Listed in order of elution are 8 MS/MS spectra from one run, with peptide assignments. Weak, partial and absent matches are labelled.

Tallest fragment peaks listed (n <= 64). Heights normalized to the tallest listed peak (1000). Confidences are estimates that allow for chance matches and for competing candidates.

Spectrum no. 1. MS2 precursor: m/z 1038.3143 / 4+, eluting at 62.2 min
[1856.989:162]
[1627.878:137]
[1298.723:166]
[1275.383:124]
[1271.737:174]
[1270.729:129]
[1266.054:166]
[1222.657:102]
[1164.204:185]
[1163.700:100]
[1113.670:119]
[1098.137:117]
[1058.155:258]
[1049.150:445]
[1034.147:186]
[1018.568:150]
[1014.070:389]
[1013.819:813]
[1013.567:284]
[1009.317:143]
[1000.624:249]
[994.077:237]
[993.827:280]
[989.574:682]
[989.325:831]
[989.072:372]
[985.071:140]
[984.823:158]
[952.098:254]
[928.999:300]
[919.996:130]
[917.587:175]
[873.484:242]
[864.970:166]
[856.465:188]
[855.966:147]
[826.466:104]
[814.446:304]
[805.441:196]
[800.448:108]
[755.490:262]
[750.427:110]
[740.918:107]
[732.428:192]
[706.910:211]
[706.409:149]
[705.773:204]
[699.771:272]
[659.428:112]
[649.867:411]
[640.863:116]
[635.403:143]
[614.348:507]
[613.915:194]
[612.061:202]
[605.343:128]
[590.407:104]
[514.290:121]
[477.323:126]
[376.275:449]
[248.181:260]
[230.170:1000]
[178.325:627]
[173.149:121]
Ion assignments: y1 +K(+229.16) = 376.28, y2 +T = 477.32, y3 +I = 590.41, b7^2 = 514.29, b9^2 +LS = 614.35, b10 +A = 1298.72, b10^2 = 649.87, b11^2 +L = 706.41, b13 +SE = 1627.88, b13^2 = 814.45, b14^2 +T = 864.97, b15 +Q = 1856.99, b15^2 = 929.00, y4-98 = 659.43, y7-98^2 = 613.92, y10-98^2 = 755.49, y13-98^2 = 917.59, y16-98^2 = 1098.14, b5-17 = 826.47, b9-18^2 = 605.34, b10-18^2 = 640.86, b12-18^2 = 740.92, b13-18^2 = 805.44, b14-18^2 = 855.97, b15-18^2 = 920.00, b21-98^2 = 1222.66, a10 = 1270.73, parent-98^4 = 1013.57, tag ion = 230.17, b11^2 13C = 706.91, b14-18^2 13C = 856.47, parent-98^4 13C = 1013.82, parent-98^4 13C2 = 1014.07, a10 13C = 1271.74
Likeliest peptide: (+229.16)-RLQESPSLSALSETQPPS(+79.97)PARPSVPK(+229.16)LS(+79.97)ITK(+229.16) isolated at M+1
Chance of being right: 85%
Alternative assignments: another sequence or form, probability 15%
Formula: C168[13C]12H307N44[15N]3O59P2; Explained intensity: 52%; Cleavages seen: 10 of 30; Precursor neutral mass: 4149.228 Da (M+1 peak)

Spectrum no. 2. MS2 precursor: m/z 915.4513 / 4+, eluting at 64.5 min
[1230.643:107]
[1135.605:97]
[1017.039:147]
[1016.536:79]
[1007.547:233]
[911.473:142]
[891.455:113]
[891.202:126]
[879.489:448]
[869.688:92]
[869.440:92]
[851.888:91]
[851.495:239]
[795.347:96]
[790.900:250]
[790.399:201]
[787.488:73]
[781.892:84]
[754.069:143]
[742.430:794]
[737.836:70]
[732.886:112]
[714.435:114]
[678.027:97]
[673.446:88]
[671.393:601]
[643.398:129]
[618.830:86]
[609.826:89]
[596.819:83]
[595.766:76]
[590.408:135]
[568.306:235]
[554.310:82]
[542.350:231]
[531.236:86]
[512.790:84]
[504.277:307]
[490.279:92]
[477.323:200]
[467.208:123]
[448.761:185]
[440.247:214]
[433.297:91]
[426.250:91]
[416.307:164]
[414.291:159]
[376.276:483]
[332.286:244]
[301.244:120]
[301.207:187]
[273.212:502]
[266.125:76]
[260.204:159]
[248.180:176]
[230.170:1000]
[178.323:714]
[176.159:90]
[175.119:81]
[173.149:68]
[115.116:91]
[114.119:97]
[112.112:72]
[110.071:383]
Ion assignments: y1 +K(+229.16) = 376.28, b1 +(+229.16)-A = 301.21, b2 +L = 414.29, b3 +Q = 542.35, b4 +E = 671.39, b5 +A = 742.43, b6 +H = 879.49, b6^2 = 440.25, b7 +Q = 1007.55, b7^2 = 504.28, b8 +Q = 1135.61, b8^2 = 568.31, b9^2 +T = 618.83, b11^2 +LD = 732.89, b12^2 +D = 790.40, b9-18^2 = 609.83, b12-17^2 = 781.89, a1 = 273.21, a4 = 643.40, a5 = 714.44, a6 = 851.50, internal-HQ = 266.13, immonium H = 110.07, tag ion = 230.17, b12^2 13C = 790.90
Likeliest peptide: (+229.16)-ALQEAHQQTLDDLQAEEDK(+229.16)VNS(+79.97)LS(+79.97)K(+229.16) isolated at M+1
Chance of being right: 45%
Alternative assignments: (+229.16)-ALQEAHQQTLDDLQ(+0.98)AEEDK(+229.16)VNS(+79.97)LS(+79.97)K(+229.16), probability 30%; (+229.16)-ALQEAHQQTLDDLQAEEDK(+229.16)VN(+0.98)S(+79.97)LS(+79.97)K(+229.16), probability 20%
The extra dalton could be deamidation or an isotope peak.
Precursor neutral mass: 3657.776 Da (M+1 peak)

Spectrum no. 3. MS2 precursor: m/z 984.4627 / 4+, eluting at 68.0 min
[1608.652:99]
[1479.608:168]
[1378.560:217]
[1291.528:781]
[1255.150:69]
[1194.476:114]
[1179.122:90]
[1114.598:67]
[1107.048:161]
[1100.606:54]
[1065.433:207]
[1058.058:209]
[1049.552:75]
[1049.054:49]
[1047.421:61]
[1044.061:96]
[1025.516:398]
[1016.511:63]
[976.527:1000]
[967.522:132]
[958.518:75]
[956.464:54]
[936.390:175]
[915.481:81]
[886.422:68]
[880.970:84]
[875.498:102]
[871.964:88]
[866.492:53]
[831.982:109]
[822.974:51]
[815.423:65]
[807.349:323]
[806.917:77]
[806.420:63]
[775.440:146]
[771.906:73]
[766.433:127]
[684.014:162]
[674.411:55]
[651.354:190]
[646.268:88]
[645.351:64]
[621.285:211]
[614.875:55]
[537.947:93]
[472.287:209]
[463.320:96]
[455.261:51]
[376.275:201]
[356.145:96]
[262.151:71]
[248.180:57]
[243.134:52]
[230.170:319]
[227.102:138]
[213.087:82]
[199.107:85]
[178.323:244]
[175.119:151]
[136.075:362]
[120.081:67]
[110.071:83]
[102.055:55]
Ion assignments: y1 +R = 175.12, y2 +S = 262.15, y4 +PL = 472.29, y5 +C(+45.99) = 621.29, y7 +GE = 807.35, y8 +E = 936.39, y9 +E = 1065.43, y10 +E = 1194.48, y11 +P = 1291.53, y11^2 = 646.27, y12 +S = 1378.56, y13 +T = 1479.61, y14 +E = 1608.65, b11^2 = 880.97, b14^2 +SSD = 1025.52, b14^3 = 684.01, b15^2 +Y = 1107.05, y4-17 = 455.26, y9-18 = 1047.42, b4-98^2 = 463.32, b7-98^2 = 614.88, b9-18^2 = 771.91, b10-98^2 = 775.44, b10-18^2 = 815.42, b11-98^2 = 831.98, b11-18^2 = 871.96, b12-98^2 = 875.50, b12-18^2 = 915.48, b14-98^2 = 976.53, b14-18^2 = 1016.51, b15-98^2 = 1058.06, b16-98^2 = 1114.60, b17-98^2 = 1179.12, internal-PE-28 = 199.11, internal-PE = 227.10, internal-LE = 243.13, internal-PEE = 356.15, immonium E = 102.06, immonium F = 120.08, immonium Y = 136.08, tag ion = 230.17
Likeliest peptide: (+229.16)-RK(+229.16)IS(+79.97)SESFSSLSSDYLETSPEEEGEC(+45.99)PLSR isolated at M+1
Chance of being right: 80%
Alternative assignments: (+229.16)-RK(+229.16)ISSES(+79.97)FSSLSSDYLETSPEEEGEC(+45.99)PLSR isolated at M+1, probability 10%; (+229.16)-RK(+229.16)ISS(+79.97)ESFSSLSSDYLETSPEEEGEC(+45.99)PLSR isolated at M+1, probability 10%
Same sequence; the site is what is uncertain.
Precursor neutral mass: 3933.822 Da (M+1 peak)

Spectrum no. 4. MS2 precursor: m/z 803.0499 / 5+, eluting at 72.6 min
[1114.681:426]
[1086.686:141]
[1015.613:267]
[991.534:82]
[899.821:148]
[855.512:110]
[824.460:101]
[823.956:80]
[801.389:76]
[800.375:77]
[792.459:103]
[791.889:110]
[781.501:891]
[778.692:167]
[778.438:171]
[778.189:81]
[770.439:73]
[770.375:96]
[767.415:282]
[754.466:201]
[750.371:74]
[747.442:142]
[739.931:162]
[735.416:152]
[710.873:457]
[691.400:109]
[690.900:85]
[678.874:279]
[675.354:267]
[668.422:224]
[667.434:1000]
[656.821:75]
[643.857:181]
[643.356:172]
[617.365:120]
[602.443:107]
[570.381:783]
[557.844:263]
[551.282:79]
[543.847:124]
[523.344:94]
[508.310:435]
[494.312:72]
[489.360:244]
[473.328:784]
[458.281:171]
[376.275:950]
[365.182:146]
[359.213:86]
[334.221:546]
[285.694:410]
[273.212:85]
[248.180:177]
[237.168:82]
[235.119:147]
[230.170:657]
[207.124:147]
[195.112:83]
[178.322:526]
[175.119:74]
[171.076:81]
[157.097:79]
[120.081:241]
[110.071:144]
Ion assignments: y1 +K(+229.16) = 376.28, y2 +P = 473.33, y2^2 = 237.17, y3 +P = 570.38, y3^2 = 285.69, y4 +P = 667.43, y4^2 = 334.22, y5 +S = 754.47, y6 +T = 855.51, y18^3 = 747.44, b1 +(+229.16)-E = 359.21, b2 +V = 458.28, b4 +PL = 668.42, b5 +L = 781.50, b7 +PH = 1015.61, b7^2 = 508.31, b8 +V = 1114.68, b8^2 = 557.84, y12-17^2 = 690.90, b12-98^2 = 739.93, a8 = 1086.69, internal-PP = 195.11, internal-PH-28 = 207.12, internal-PH = 235.12, immonium H = 110.07, tag ion = 230.17, y12-17^2 13C = 691.40
Likeliest peptide: (+229.16)-EVPLLPHVPPTS(+79.97)PPK(+229.16)SPVSDTLSGALTSPPPK(+229.16) isolated at M+1
Chance of being right: 70%
Alternative assignments: (+229.16)-EVPLLPHVPPT(+79.97)SPPK(+229.16)SPVSDTLSGALTSPPPK(+229.16) isolated at M+1, probability 10%; (+229.16)-EVPLLPHVPPTSPPK(+229.16)S(+79.97)PVSDTLSGALTSPPPK(+229.16) isolated at M+1, probability 5%; another sequence or form, probability 15%
Same sequence; the site is what is uncertain.
Precursor neutral mass: 4010.213 Da (M+1 peak)

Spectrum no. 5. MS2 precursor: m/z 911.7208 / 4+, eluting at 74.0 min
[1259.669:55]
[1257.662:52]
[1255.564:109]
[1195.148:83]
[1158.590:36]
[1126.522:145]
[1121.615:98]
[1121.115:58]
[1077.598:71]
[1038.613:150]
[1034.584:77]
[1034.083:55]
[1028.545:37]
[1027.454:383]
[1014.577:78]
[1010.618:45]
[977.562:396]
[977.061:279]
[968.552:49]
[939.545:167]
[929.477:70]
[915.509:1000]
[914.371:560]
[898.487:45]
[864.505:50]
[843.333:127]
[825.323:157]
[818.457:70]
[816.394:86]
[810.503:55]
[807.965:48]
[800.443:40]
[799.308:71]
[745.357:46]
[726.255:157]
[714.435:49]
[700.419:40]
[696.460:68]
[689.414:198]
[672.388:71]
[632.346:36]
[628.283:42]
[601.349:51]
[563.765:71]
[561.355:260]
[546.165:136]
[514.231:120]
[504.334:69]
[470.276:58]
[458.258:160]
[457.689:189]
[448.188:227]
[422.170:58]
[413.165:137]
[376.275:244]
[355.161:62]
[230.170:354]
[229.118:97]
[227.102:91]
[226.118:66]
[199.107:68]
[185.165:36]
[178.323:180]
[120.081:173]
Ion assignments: y1 +K(+229.16) = 376.28, y2 +Q = 504.33, y3 +G = 561.36, y4 +Q = 689.41, y5 +E = 818.46, y6 +P = 915.51, y6^2 = 458.26, y7 +V = 1014.58, y9 +NE = 1257.66, y10^2 +K(+229.16) = 807.97, y11^2 +L = 864.51, y13^2 +PQ = 977.06, y14^2 +N = 1034.08, y15^2 +S = 1077.60, y16^2 +S = 1121.12, b2 +(+229.16)-C(+45.99)S(+79.97) = 546.17, b5 +PTV = 843.33, b6 +A = 914.37, b7 +L = 1027.45, b8 +V = 1126.52, b9 +E = 1255.56, y4-17 = 672.39, y5-18 = 800.44, y6-17 = 898.49, y13-17^2 = 968.55, b2-98 = 448.19, b4-18 = 726.26, b5-98 = 745.36, b5-18 = 825.32, b6-98 = 816.39, b7-98 = 929.48, b8-98 = 1028.55, internal-PT = 199.11, internal-PQ = 226.12, internal-PE = 227.10, internal-VE = 229.12, internal-PEQ = 355.16, internal-K(+229.16)NE = 601.35, internal-PQLK(+229.16) = 696.46, internal-K(+229.16)NEV = 700.42, internal-LK(+229.16)NE = 714.44, internal-PQLK(+229.16)N = 810.50, internal-PQLK(+229.16)NE = 939.55, immonium F = 120.08, tag ion = 230.17, y13^2 13C = 977.56, y14^2 13C = 1034.58, y16^2 13C = 1121.62
Likeliest peptide: (+229.16)-C(+45.99)S(+79.97)PTVALVEFSSNPQLK(+229.16)NEVPEQGQK(+229.16) isolated at M+1
Chance of being right: 98%
Formula: C147[13C]12H260N36[15N]3O51PS2; Explained intensity: 84%; Cleavages seen: 20 of 25; Precursor neutral mass: 3642.854 Da (M+1 peak)

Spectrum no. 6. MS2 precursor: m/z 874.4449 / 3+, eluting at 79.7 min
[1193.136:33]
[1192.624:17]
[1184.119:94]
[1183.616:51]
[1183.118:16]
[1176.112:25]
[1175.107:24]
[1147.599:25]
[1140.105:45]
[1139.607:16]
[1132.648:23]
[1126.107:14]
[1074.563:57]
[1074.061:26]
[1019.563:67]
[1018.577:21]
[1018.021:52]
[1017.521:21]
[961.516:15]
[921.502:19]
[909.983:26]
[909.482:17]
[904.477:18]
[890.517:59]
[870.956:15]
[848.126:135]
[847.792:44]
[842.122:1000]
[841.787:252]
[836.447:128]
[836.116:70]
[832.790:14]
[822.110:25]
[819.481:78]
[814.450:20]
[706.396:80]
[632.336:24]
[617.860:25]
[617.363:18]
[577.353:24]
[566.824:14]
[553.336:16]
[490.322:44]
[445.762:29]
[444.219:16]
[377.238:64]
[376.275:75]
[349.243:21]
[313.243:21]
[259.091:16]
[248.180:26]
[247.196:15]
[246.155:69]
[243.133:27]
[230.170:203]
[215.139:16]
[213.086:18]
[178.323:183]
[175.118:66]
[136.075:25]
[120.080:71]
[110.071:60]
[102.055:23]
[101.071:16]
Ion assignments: y1 +R = 175.12, y2 +A = 246.16, b1 +(+229.16)-F = 377.24, b2 +L = 490.32, b3 +S = 577.35, b4 +E = 706.40, b5 +L = 819.48, b6 +A = 890.52, b7 +Q = 1018.58, y4-98 = 444.22, y8-98 = 921.50, y11-98^2 = 632.34, y16-98^2 = 909.48, y18-98^2 = 1017.52, y19-98^2 = 1074.06, b18-98^2 = 1139.61, a1 = 349.24, parent-98^3 = 841.79, immonium Q = 101.07, immonium E = 102.06, immonium H = 110.07, immonium F = 120.08, tag ion = 230.17, y16-98^2 13C = 909.98, y19-98^2 13C = 1074.56
Likeliest peptide: (+229.16)-FLSELAQLEENVHLARS(+79.97)Q(+0.98)AR
Chance of being right: 55%
Alternative assignments: (+229.16)-FLSELAQ(+0.98)LEENVHLARS(+79.97)QAR, probability 30%; (+229.16)-FLSELAQLEEN(+0.98)VHLARS(+79.97)QAR, probability 5%
Precursor neutral mass: 2620.313 Da

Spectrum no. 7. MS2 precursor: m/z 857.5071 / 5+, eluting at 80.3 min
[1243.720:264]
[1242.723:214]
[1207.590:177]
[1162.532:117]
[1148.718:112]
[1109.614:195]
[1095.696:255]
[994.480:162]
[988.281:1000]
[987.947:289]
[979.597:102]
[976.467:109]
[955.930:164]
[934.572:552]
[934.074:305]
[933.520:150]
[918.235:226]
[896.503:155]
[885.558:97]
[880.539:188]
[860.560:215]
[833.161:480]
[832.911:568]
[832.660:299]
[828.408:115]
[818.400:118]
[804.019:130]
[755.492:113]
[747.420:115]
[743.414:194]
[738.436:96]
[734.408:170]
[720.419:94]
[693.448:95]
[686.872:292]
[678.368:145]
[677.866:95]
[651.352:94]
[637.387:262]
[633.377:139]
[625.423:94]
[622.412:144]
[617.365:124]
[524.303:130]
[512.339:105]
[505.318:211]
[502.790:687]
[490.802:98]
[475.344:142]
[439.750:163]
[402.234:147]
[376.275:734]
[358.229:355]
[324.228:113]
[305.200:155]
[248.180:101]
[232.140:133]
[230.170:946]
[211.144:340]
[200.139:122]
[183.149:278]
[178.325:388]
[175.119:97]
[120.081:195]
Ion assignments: y1 +K(+229.16) = 376.28, y2 +E = 505.32, y3 +Q = 633.38, y4 +N = 747.42, y6 +SV = 933.52, y9 +PLV = 1242.72, y13^2 = 934.07, y21^3 = 987.95, b1 +(+229.16)-Q = 358.23, b7 = 994.48, b9 +VN = 1207.59, b3-98 = 524.30, b4-98 = 637.39, b5-98 = 738.44, b5-18 = 818.40, b7-98 = 896.50, b7-18 = 976.47, b9-98 = 1109.61, internal-IPI = 324.23, internal-K(+229.16)PG = 512.34, internal-PGK(+229.16)L = 625.42, tag ion = 230.17, y13^2 13C = 934.57, y21^3 13C = 988.28, y9 13C = 1243.72
Likeliest peptide: (+229.16)-QPS(+79.97)ITTGVNIPIITELAK(+229.16)PGK(+229.16)LPLVSVNQEK(+229.16) isolated at M+2
Chance of being right: 98%
Formula: C180[13C]16H335N42[15N]4O56P; Explained intensity: 48%; Cleavages seen: 11 of 30; Precursor neutral mass: 4282.499 Da (M+2 peak)

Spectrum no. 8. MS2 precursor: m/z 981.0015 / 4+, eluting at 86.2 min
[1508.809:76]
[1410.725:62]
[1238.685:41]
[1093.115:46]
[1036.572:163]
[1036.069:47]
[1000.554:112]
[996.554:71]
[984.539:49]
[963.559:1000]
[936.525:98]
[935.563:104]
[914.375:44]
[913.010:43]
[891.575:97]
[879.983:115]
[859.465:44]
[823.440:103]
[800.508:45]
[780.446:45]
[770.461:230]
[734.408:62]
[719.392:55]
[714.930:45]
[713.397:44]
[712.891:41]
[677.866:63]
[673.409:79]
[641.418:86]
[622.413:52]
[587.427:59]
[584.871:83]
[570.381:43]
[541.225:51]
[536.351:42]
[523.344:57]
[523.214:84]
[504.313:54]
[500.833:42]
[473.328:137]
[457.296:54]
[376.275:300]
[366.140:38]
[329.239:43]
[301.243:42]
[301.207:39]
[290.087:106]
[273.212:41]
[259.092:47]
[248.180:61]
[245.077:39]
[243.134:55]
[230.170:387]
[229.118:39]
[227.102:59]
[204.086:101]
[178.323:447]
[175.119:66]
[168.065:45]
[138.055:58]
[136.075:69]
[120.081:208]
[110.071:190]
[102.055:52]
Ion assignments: b1 +(+229.16)-V = 329.24, b2 +Q = 457.30, b3 +L = 570.38, b4 +A = 641.42, b5 +E = 770.46, b7 +PE = 996.55, b9 +LE = 1238.69, b12 +QAA = 1508.81, b13^2 +H = 823.44, b14^2 +L = 879.98, b15^2 +I = 936.53, b16^2 +Q = 1000.55, b17^2 +A = 1036.07, y2-18 = 243.13, a1 = 301.24, immonium E = 102.06, immonium H = 110.07, immonium Y = 136.08, tag ion = 230.17, b17^2 13C = 1036.57
Likeliest peptide: (+229.16)-VQLAEPELEQAAHLIQALNNYEDVIHVYDNIE isolated at M+1
Chance of being right: 45%
Alternative assignments: (+229.16)-VQLAEPELEQAAHLIQALNN(+0.98)YEDVIHVYDNIE, probability 20%; (+229.16)-VQLAEPELEQAAHLIQALN(+0.98)NYEDVIHVYDNIE, probability 20%; (+229.16)-VQLAEPELEQAAHLIQALNNYEDVIHVYDN(+0.98)IE, probability 5%
The extra dalton could be deamidation or an isotope peak.
Precursor neutral mass: 3919.977 Da (M+1 peak)

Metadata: Origin (species): Mus musculus. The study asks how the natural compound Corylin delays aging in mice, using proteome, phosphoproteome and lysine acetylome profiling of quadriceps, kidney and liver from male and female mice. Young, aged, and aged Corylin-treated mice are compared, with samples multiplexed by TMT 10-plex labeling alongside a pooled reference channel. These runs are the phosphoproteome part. The sample: strain: C57BL/6J; material: quadriceps muscle; extract: TiO2 phosphopeptide enrichment (acetyl-lysine flow-through); sex: female; mixed groups: young, aged, aged + Corylin, pooled reference. For digestion, trypsin was used. The experiment used Orbitrap Fusion Lumos as its mass spectrometer.